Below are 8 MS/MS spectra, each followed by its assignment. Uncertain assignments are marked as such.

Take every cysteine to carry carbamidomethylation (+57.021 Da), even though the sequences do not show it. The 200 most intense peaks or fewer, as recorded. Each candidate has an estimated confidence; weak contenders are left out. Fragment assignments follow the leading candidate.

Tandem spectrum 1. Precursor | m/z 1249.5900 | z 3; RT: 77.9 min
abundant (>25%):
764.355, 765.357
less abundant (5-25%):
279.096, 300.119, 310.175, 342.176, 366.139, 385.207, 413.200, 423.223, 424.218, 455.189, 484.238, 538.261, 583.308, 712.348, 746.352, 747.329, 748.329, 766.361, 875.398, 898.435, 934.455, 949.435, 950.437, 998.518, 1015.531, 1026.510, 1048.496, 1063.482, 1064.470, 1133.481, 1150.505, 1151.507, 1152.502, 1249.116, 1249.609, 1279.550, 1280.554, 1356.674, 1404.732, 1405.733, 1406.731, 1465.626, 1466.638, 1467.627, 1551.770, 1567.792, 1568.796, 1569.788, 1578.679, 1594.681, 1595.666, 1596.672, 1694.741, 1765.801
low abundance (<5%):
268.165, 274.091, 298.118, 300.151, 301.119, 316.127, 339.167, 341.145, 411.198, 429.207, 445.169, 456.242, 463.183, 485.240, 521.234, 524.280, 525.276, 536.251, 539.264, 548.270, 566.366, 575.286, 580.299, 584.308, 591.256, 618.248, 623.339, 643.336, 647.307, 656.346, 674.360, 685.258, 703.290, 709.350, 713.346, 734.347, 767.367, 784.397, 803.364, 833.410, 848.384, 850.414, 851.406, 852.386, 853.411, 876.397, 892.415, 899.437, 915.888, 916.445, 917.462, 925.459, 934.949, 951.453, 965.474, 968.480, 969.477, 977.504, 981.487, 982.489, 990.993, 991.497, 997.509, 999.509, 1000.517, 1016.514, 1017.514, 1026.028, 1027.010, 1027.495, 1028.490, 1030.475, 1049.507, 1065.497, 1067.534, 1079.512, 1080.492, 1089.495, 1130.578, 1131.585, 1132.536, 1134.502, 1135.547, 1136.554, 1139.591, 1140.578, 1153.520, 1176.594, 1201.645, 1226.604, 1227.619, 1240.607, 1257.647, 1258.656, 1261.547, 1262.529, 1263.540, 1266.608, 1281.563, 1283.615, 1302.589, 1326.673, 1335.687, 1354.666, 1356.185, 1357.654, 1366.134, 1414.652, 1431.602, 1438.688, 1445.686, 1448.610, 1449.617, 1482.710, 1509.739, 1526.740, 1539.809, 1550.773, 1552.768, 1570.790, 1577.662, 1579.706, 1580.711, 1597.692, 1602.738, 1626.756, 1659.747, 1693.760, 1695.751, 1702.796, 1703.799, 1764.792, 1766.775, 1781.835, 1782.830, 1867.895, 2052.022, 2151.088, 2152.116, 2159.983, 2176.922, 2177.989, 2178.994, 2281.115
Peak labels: 298.12 [int(EW-18)] | 300.12 [int(PSD)] | 301.12 [int(PSD) iso1] | 310.18 [y2] | 316.13 [int(EW)] | 341.15 [int(PEN)] | 413.20 [int(PSDI)] | 424.22 [y3] | 445.17 [int(EWE)] | 455.19 [b4-17] | 463.18 [int(YPSD)] | 521.23 [y4-17] | 538.26 [y4] | 539.26 [y4 iso1] | 618.25 [int(PENNY)] | 746.35 [y6-18] | 747.33 [y6-17] | 748.33 [y6-17 iso1] | 764.36 [y6] | 765.36 [y6 iso1] | 766.36 [y6 iso2] | 767.37 [y6 iso3] | 892.42 [y7] | 949.44 [y8] | 950.44 [y8 iso1] | 1063.48 [y9] | 1067.53 [b19-18^2] | 1132.54 [b20-17^2] | 1133.48 [y10-17] | 1150.51 [y10] | 1151.51 [y10 iso1] | 1152.50 [y10 iso2] | 1261.55 [y11-18] | 1262.53 [y11-17] | 1263.54 [y11-17 iso1] | 1279.55 [y11] | 1280.55 [y22^2] | 1448.61 [y12-17] | 1449.62 [y12-17 iso1] | 1465.63 [y12] | 1466.64 [y12 iso1] | 1594.68 [y13] | 2281.12 [b20]
Ranked matches: {"[Carbamyl]-NQVSLTCLVKGFYPSDISVEWESNGQPENNYK at M+1": "55%", "[Carbamyl]-N[Deamidated]QVSLTCLVKGFYPSDISVEWESNGQPENNYK": "20%", "[Carbamyl]-NQ[Deamidated]VSLTCLVKGFYPSDISVEWESNGQPENNYK": "15%"}
Protein match: Immunoglobulin heavy constant gamma 2 (IGHG2, P01859)

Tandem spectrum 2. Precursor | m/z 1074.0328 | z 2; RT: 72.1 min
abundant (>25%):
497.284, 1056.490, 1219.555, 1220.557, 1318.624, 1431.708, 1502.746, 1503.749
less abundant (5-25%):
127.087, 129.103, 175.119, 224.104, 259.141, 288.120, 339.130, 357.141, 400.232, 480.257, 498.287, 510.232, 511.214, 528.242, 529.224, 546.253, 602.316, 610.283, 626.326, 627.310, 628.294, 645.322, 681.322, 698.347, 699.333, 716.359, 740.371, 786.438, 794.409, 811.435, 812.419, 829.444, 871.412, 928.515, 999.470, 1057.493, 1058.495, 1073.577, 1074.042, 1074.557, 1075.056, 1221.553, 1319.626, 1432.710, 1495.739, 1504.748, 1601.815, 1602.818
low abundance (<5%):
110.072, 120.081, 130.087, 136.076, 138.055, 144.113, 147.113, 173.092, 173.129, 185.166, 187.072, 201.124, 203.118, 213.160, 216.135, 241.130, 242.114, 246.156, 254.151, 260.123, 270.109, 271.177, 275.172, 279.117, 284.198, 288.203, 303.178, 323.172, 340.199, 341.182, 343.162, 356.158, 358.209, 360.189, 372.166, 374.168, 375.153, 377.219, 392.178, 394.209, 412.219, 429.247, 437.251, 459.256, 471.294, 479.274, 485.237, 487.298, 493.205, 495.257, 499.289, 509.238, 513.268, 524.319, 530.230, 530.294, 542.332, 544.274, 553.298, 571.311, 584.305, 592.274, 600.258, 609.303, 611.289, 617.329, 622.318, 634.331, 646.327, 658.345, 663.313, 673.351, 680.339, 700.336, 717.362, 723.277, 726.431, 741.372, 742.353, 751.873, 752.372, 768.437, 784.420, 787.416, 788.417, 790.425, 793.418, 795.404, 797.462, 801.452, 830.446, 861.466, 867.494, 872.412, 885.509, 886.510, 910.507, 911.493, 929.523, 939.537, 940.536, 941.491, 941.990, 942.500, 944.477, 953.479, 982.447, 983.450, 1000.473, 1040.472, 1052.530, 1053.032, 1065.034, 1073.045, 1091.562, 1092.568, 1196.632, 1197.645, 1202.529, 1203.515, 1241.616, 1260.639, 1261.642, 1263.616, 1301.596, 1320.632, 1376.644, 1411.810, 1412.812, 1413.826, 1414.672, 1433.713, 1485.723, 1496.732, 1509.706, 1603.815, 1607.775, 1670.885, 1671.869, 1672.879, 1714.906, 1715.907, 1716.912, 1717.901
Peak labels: 136.08 [imm Y] | 173.09 [int(AT)] | 175.12 [y1] | 185.17 [int(LV-28)] | 187.07 [b2] | 213.16 [int(LV)] | 241.13 [int(SK[Carbamyl]-18)] | 246.16 [y2] | 259.14 [int(SK[Carbamyl])] | 260.12 [a3] | 270.11 [b3-18] | 271.18 [int(K[Carbamyl]V)] | 284.20 [int(VAL)] | 288.12 [b3] | 303.18 [y3] | 323.17 [int(PPGA)] | 340.20 [int(SK[Carbamyl]V-18)] | 357.14 [b4-18] | 358.21 [int(SK[Carbamyl]V)] | 360.19 [int(TSK[Carbamyl])] | 375.15 [b4] | 400.23 [y4] | 429.25 [int(SK[Carbamyl]VA)] | 459.26 [int(TSK[Carbamyl]V)] | 480.26 [y5-17] | 497.28 [y5] | 498.29 [y5 iso1] | 499.29 [y5 iso2] | 528.24 [b5-18] | 529.22 [b5-17] | 530.23 [b5-17 iso1] | 546.25 [b5] | 609.30 [y6-17] | 610.28 [y11^2] | 617.33 [a6] | 626.33 [y6] | 627.31 [b6-18] | 628.29 [b6-17] | 645.32 [b6] | 646.33 [b6 iso1] | 698.35 [b7-18] | 699.33 [b7-17] | 700.34 [b7-17 iso1] | 716.36 [b7] | 717.36 [b7 iso1] | 740.37 [y7] | 741.37 [y7 iso1] | 751.87 [y14^2] | 752.37 [b14-18^2] | 801.45 [a8] | 811.44 [b8-18] | 812.42 [b8-17] | 829.44 [b8] | 830.45 [b8 iso1] | 871.41 [y8] | 872.41 [y8 iso1] | 910.51 [b9-18] | 911.49 [b9-17] | 928.52 [b9] | 929.52 [b9 iso1] | 982.45 [y9-17] | 983.45 [y9-17 iso1] | 999.47 [y9] | 1000.47 [y9 iso1] | 1056.49 [y10] | 1057.49 [y10 iso1] | 1058.50 [y10 iso2] | 1065.03 [parent-18^2] | 1202.53 [y11-17] | 1219.56 [y11] | 1220.56 [y11 iso1] | 1221.55 [y11 iso2] | 1301.60 [y12-17] | 1318.62 [y12] | 1319.63 [y12 iso1] | 1320.63 [y12 iso2] | 1414.67 [y13-17] | 1431.71 [y13] | 1432.71 [y13 iso1] | 1433.71 [y13 iso2] | 1485.72 [y14-17] | 1502.75 [y14] | 1503.75 [y14 iso1] | 1504.75 [y14 iso2] | 1601.82 [y15] | 1602.82 [y15 iso1] | 1603.82 [y15 iso2]
Ranked matches: {"DATSK[Carbamyl]VALVYGQMNEPPGAR": "99%"}
Protein match: ATP synthase F(1) complex subunit beta, mitochondrial (ATP5F1B, P06576) | Residues whose order the peaks leave open: D1-A2

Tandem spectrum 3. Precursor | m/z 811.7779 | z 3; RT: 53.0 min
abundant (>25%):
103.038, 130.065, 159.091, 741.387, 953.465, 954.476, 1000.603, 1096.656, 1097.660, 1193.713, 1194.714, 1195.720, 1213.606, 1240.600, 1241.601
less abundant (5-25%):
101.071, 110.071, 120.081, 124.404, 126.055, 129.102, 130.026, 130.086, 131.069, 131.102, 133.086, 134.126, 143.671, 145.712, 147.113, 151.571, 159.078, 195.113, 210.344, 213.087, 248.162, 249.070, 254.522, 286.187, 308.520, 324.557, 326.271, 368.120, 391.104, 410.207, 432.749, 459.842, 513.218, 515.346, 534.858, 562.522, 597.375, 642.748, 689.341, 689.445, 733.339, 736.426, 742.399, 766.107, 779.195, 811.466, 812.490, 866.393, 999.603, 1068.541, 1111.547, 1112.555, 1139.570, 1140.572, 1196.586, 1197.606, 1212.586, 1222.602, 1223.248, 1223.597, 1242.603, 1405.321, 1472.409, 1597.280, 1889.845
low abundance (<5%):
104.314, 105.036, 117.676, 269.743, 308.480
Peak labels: 101.07 [imm Q] | 129.10 [y1-18] | 130.09 [y1-17] | 147.11 [y1] | 159.09 [imm W] | 248.16 [y2] | 410.21 [b3-17] | 741.39 [b6] | 953.47 [b8] | 954.48 [b8 iso1] | 999.60 [y9] | 1000.60 [y9 iso1] | 1096.66 [y10] | 1097.66 [y10 iso1] | 1111.55 [a9] | 1112.56 [a9 iso1] | 1139.57 [b9] | 1140.57 [b9 iso1] | 1193.71 [y11] | 1194.71 [y11 iso1] | 1195.72 [y11 iso2] | 1222.60 [b10-18] | 1240.60 [b10] | 1241.60 [b10 iso1] | 1242.60 [b10 iso2]
Ranked matches: {"[Acetyl]-VREVSQPDWTPPPEVTLVLTK": "90%"}
Protein match: Protein disulfide-isomerase A4 (PDIA4, P13667) | Residues whose order the peaks leave open: V1-Q6, P7-D8, P13-L19

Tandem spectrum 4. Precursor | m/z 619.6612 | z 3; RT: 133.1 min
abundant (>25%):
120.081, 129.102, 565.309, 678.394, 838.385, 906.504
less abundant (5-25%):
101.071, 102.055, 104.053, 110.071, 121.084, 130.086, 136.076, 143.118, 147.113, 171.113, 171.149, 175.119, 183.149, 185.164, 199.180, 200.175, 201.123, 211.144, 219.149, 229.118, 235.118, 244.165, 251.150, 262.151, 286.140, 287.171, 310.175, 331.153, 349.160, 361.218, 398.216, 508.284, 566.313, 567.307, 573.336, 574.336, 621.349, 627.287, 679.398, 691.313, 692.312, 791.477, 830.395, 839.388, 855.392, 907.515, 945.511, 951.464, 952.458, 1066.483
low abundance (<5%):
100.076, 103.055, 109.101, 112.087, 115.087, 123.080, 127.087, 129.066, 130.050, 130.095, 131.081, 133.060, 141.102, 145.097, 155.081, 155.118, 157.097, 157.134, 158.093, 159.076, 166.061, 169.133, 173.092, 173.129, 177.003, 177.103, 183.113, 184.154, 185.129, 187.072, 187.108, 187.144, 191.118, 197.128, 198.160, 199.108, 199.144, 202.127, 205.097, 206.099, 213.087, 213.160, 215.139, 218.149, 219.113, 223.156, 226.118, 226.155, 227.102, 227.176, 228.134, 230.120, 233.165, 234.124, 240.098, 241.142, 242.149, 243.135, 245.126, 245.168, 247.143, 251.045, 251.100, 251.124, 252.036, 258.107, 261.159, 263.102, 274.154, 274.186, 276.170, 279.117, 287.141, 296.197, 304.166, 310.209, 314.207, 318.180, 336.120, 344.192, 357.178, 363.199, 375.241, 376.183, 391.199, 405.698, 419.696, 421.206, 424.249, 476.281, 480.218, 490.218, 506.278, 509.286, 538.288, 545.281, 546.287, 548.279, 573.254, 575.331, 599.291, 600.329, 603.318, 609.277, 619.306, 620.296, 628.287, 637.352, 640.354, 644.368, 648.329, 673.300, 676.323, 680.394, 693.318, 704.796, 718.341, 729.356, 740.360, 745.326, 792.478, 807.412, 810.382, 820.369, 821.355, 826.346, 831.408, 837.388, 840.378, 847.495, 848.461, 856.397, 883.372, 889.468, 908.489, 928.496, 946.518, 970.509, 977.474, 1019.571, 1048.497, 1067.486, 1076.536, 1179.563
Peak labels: 110.07 [imm H] | 112.09 [imm R-17] | 120.08 [imm F] | 121.08 [imm F iso1] | 131.08 [int(SA-28)] | 143.12 [int(IG-28)] | 158.09 [y1-17] | 159.08 [int(SA)] | 171.11 [int(IG)] | 175.12 [y1] | 177.10 [int(GF-28)] | 187.11 [int(VS)] | 191.12 [int(AF-28)] | 199.18 [int(LI-28)] | 201.12 [int(LN[Deamidated]-28)] | 202.13 [int(LN[Deamidated]-28) iso1] | 205.10 [int(GF)] | 219.11 [int(AF)] | 219.15 [int(FV-28)] | 227.18 [int(LI)] | 229.12 [int(LN[Deamidated])] | 230.12 [int(LN[Deamidated]) iso1] | 233.17 [int(FL-28)] | 235.12 [int(PH)] | 245.13 [y2-17] | 247.14 [int(FV)] | 261.16 [int(FL)] | 262.15 [y2] | 274.15 [y5-18^2] | 304.17 [int(GFV)] | 318.18 [int(IGF)] | 331.15 [b3-18] | 344.19 [y3-17] | 349.16 [b3] | 361.22 [y3] | 376.18 [int(FLN[Deamidated])] | 391.20 [int(GFVS)] | 419.70 [b8^2] | 508.28 [y4] | 509.29 [y4 iso1] | 548.28 [y5-17] | 565.31 [y5] | 566.31 [y5 iso1] | 673.30 [b7-18] | 678.39 [y6] | 679.40 [y6 iso1] | 691.31 [b7] | 692.31 [b7 iso1] | 693.32 [b7 iso2] | 740.36 [b14-17^2] | 791.48 [y7] | 792.48 [y7 iso1] | 810.38 [a8] | 820.37 [b8-18] | 821.36 [b8-17] | 838.39 [b8] | 839.39 [b8 iso1] | 889.47 [y8-17] | 906.50 [y8] | 907.52 [y8 iso1] | 951.46 [b9] | 1019.57 [y9] | 1048.50 [b10-18] | 1066.48 [b10] | 1067.49 [b10 iso1] | 1179.56 [b11]
Ranked matches: {"NPHPSSAFLN[Deamidated]LIGFVSR": "99%"}
Protein match: Biliverdin reductase A (BLVRA, P53004) | Residues whose order the peaks leave open: N1-H3, P4-A7

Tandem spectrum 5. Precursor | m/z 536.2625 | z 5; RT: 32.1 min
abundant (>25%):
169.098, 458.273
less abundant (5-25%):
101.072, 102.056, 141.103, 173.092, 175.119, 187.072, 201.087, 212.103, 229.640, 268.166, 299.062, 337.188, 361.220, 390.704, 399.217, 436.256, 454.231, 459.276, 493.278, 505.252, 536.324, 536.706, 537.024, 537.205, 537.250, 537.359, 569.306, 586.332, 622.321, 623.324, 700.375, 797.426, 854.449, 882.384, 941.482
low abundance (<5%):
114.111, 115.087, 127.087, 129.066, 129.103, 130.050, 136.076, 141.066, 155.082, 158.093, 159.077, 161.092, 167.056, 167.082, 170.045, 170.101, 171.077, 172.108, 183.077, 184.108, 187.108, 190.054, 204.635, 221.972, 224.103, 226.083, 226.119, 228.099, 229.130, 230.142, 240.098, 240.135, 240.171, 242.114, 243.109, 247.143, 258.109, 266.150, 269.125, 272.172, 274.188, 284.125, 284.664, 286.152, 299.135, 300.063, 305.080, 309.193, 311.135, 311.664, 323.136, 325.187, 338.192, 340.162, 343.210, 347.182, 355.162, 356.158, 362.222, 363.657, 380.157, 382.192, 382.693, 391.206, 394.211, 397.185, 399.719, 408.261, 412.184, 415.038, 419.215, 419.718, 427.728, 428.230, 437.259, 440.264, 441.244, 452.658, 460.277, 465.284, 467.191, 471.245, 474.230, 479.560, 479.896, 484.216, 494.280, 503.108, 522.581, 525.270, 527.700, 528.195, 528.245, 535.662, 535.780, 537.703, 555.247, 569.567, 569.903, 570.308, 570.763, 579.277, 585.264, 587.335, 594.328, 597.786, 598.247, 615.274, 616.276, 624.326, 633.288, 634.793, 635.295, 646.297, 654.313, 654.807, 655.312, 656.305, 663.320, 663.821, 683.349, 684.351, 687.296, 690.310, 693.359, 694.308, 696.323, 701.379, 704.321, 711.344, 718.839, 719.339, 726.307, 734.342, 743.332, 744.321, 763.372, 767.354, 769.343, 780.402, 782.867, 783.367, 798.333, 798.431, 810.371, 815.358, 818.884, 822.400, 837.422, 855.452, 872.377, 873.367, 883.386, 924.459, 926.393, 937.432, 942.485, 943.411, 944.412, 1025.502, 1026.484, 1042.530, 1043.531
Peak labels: 101.07 [imm Q] | 102.06 [imm E] | 127.09 [int(GP-28)] | 141.10 [a2] | 155.08 [int(GP)] | 158.09 [y1-17] | 159.08 [int(GE-28)] | 169.10 [b2] | 170.10 [b2 iso1] | 172.11 [y3-18^2] | 173.09 [int(AT)] | 175.12 [y1] | 183.08 [int(EA-18)] | 184.11 [int(PN-28)] | 187.07 [int(GE)] | 187.11 [int(SV)] | 201.09 [int(EA)] | 212.10 [int(PN)] | 224.10 [int(SGP-18)] | 226.12 [int(QP)] | 229.64 [y4^2] | 230.14 [y4^2 iso1] | 240.10 [int(GEA-18)] | 240.14 [int(APA)] | 242.11 [int(SGP)] | 243.11 [int(NQ)] | 258.11 [int(GEA)] | 266.15 [b3] | 268.17 [int(PAV)] | 269.13 [int(GPN)] | 274.19 [y2] | 284.66 [y5-18^2] | 309.19 [a4] | 325.19 [int(PAVG)] | 337.19 [b4] | 338.19 [b4 iso1] | 340.16 [int(PNQ)] | 343.21 [y3-18] | 356.16 [int(SGPN)] | 361.22 [y3] | 362.22 [y3 iso1] | 390.70 [y7-17^2] | 391.21 [y7-17^2 iso1] | 397.19 [int(GPNQ)] | 399.22 [y7^2] | 399.72 [y7^2 iso1] | 408.26 [a5] | 419.22 [y8-17^2] | 419.72 [y8-17^2 iso1] | 427.73 [y8^2] | 428.23 [y8^2 iso1] | 436.26 [b5] | 437.26 [b5 iso1] | 440.26 [y4-18] | 441.24 [y4-17] | 454.23 [int(PAVGE)] | 458.27 [y4] | 459.28 [y4 iso1] | 460.28 [y4 iso2] | 465.28 [a6] | 471.25 [y9^2] | 493.28 [b6] | 494.28 [b6 iso1] | 525.27 [int(PAVGEA)] | 569.31 [y5-17] | 570.31 [y5-17 iso1] | 586.33 [y5] | 587.34 [y5 iso1] | 594.33 [a7] | 597.79 [b12^2] | 622.32 [b7] | 623.32 [b7 iso1] | 624.33 [b7 iso2] | 646.30 [b13-17^2] | 654.81 [b13^2] | 655.31 [b13^2 iso1] | 683.35 [y6-17] | 684.35 [y6-17 iso1] | 693.36 [b8] | 700.38 [y6] | 701.38 [y6 iso1] | 718.84 [b14^2] | 719.34 [b14^2 iso1] | 780.40 [y7-17] | 782.87 [b15^2] | 783.37 [b15^2 iso1] | 797.43 [y7] | 798.43 [y7 iso1] | 822.40 [b9] | 837.42 [y8-17] | 854.45 [y8] | 855.45 [y8 iso1] | 924.46 [y9-17] | 937.43 [b10] | 941.48 [y9] | 942.49 [y9 iso1] | 1025.50 [y10-17] | 1042.53 [y10] | 1043.53 [y10 iso1]
Ranked matches: {"PAPAVGEAEDKENQQATSGPNQPSVR": "99%"}
Protein match: Y-box-binding protein 3 (YBX3, P16989) | Residues whose order the peaks leave open: P1-A2, K11-E12

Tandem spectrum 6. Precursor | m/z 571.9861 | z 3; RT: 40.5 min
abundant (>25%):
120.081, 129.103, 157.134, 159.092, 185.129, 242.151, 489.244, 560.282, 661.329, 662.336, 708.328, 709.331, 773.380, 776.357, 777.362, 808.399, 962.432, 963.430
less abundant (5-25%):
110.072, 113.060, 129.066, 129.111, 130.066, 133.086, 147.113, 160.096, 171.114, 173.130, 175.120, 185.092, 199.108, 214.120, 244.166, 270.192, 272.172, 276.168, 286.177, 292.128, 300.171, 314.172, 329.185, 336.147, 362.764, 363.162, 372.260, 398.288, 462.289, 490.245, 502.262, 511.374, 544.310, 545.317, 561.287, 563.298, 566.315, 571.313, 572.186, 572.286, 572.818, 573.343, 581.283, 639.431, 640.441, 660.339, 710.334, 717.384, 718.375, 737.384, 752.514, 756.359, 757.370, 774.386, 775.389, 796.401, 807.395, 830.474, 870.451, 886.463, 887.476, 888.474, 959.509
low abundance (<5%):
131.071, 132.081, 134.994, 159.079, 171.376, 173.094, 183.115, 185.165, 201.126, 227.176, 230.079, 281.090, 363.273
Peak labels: 159.09 [imm W] | 160.10 [imm W iso1] | 175.12 [y1] | 270.19 [b2] | 398.29 [b3] | 489.24 [y4] | 490.25 [y4 iso1] | 511.37 [b4] | 560.28 [y5] | 561.29 [y5 iso1] | 566.32 [parent-17^3] | 639.43 [b5] | 661.33 [y6] | 662.34 [y6 iso1] | 752.51 [b6] | 776.36 [y7] | 777.36 [y7 iso1] | 962.43 [y8] | 963.43 [y8 iso1]
Ranked matches: {"RIKLQIWDTAGQER": "30%", "RIKIQLWDTAGQER": "30%", "RIKLQLWDTAGQER": "30%", "KIRLQIWDTAGQER": "10%"}

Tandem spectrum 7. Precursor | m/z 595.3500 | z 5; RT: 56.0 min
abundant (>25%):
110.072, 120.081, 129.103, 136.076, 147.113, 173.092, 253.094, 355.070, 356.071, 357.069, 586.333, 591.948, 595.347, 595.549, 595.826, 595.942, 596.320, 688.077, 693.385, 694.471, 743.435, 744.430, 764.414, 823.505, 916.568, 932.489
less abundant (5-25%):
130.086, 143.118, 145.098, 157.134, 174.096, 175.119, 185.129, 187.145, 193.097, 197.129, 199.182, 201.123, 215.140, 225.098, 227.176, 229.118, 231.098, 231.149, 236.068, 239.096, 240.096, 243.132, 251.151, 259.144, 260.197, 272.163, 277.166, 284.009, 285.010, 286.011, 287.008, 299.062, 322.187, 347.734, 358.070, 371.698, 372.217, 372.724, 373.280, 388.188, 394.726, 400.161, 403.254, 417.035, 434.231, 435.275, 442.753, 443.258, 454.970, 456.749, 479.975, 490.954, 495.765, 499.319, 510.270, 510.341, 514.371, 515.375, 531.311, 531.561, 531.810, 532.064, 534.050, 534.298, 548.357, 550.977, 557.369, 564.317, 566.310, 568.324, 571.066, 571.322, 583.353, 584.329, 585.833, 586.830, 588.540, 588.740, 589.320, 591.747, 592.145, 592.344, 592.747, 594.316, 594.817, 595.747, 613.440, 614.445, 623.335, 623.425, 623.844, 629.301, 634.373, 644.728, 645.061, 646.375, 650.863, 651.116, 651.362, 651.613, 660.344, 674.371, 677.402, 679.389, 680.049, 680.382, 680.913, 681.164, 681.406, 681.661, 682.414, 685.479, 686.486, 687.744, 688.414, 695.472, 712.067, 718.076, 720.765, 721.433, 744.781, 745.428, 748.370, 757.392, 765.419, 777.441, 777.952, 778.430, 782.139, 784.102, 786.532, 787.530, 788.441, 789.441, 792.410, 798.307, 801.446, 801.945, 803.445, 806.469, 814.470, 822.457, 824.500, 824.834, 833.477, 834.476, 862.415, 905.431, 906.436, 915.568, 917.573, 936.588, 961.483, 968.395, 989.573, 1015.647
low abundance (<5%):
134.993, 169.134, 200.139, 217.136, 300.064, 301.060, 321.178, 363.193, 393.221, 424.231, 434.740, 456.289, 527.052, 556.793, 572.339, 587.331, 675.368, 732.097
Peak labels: 110.07 [imm H] | 120.08 [imm F] | 129.10 [y1-18] | 130.09 [y1-17] | 147.11 [y1] | 187.15 [y3^2] | 225.10 [a2] | 253.09 [b2] | 260.20 [y2] | 322.19 [int(AIH)] | 347.73 [y6^2] | 371.70 [b6^2] | 373.28 [y3] | 400.16 [b3] | 403.25 [y7-18^2] | 435.28 [int(AIHI)] | 456.75 [b8^2] | 510.34 [y4] | 556.79 [b10^2] | 572.34 [y26^5] | 591.75 [parent-18^5] | 591.95 [parent-17^5] | 592.15 [parent-17^5 iso1] | 592.34 [parent-17^5 iso2] | 595.35 [parent^5] | 595.55 [parent^5 iso1] | 595.75 [parent^5 iso2] | 623.43 [y5] | 629.30 [b5] | 644.73 [y18^3] | 645.06 [y18^3 iso1] | 681.41 [y13-18^2] | 687.74 [y19^3] | 688.08 [y19^3 iso1] | 688.41 [y19^3 iso2] | 720.77 [y20^3] | 782.14 [y22^3] | 784.10 [b22^3] | 806.47 [y7-17] | 823.51 [y7] | 936.59 [y8]
Ranked matches: {"DHFTKLAVEAVLRLKGSGNLEAIHIIK": "90%"}
Protein match: T-complex protein 1 subunit beta (CCT2, P78371) | Residues whose order the peaks leave open: T4-K5, V11-N19

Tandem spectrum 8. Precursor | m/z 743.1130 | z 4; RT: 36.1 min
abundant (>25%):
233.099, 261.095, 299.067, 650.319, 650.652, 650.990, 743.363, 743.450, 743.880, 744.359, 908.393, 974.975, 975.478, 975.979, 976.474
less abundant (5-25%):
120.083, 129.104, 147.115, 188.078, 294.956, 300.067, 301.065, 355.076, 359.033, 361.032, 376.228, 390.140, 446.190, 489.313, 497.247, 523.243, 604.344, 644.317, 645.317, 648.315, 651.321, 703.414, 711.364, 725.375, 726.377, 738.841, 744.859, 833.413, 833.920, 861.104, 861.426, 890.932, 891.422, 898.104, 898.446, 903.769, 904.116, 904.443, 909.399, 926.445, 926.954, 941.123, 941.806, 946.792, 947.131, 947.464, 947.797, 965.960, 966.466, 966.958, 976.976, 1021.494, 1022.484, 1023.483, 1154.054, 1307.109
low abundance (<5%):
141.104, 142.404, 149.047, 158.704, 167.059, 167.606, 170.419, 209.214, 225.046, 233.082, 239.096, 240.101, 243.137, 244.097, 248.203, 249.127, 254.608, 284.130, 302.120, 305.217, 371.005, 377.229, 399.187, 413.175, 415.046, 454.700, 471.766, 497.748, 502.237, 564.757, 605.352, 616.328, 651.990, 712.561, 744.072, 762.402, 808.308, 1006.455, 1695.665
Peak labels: 120.08 [imm F] | 233.10 [a2] | 261.10 [b2] | 390.14 [b3] | 454.70 [b7^2] | 502.24 [b8-18^2] | 650.32 [y16^3] | 650.65 [y16^3 iso1] | 650.99 [y16^3 iso2] | 651.32 [y16^3 iso3] | 738.84 [parent-17^4] | 833.41 [y13^2] | 890.93 [y14^2] | 903.77 [y22^3] | 908.39 [b7] | 909.40 [b7 iso1] | 926.45 [y15^2] | 926.95 [y15^2 iso1] | 946.79 [y23^3] | 947.13 [y23^3 iso1] | 947.46 [y23^3 iso2] | 947.80 [y23^3 iso3] | 965.96 [y16-18^2] | 966.47 [y16-18^2 iso1] | 974.98 [y16^2] | 975.48 [y16^2 iso1] | 975.98 [y16^2 iso2] | 976.47 [y16^2 iso3]
Ranked matches: {"MEEFKDQLPADECN[Deamidated]KLKEEISKMR": "90%"}
Protein match: Stress-70 protein, mitochondrial (HSPA9, P38646) | Residues whose order the peaks leave open: F4-Q7, E12-R24

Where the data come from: Sample: Homo sapiens. Enzyme: trypsin. These are HCD spectra.